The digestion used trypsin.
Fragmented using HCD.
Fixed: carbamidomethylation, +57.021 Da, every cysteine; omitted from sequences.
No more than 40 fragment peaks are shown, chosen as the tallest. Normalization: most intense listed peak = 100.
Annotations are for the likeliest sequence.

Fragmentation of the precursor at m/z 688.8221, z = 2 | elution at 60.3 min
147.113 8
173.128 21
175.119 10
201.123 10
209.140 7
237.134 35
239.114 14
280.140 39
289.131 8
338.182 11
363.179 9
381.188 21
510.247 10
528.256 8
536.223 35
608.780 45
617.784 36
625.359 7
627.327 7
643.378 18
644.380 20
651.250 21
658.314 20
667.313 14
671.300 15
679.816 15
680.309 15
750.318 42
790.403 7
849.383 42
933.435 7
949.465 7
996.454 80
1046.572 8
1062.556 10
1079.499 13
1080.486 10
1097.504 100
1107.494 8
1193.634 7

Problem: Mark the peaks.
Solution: y1 at 175.12, int(HT) at 239.11, b2 at 280.14, b3-H2O at 363.18, b3 at 381.19, b4-H2O at 510.25, b4 at 528.26, y4 at 536.22, y10-H2O^2+ at 608.78, y10^2+ at 617.78, b5 at 627.33, y5 at 651.25, precursor-H2O^2+ at 679.82, precursor-NH3^2+ at 680.31, y6 at 750.32, y7 at 849.38, y8 at 996.45, y9-H2O at 1079.50, y9 at 1097.50

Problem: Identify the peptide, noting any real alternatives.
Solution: (carb)-VHTFVVDCSNR
Chance of being right: 0.99
Could also be: none

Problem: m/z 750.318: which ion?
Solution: Assignment for m/z 750.318: y6, i.e. the last 6 residues (VDCSNR), charge 1+.

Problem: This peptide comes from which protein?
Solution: Estradiol 17-beta-dehydrogenase 11 (HSD17B11, Q8NBQ5), residues 87 to 97.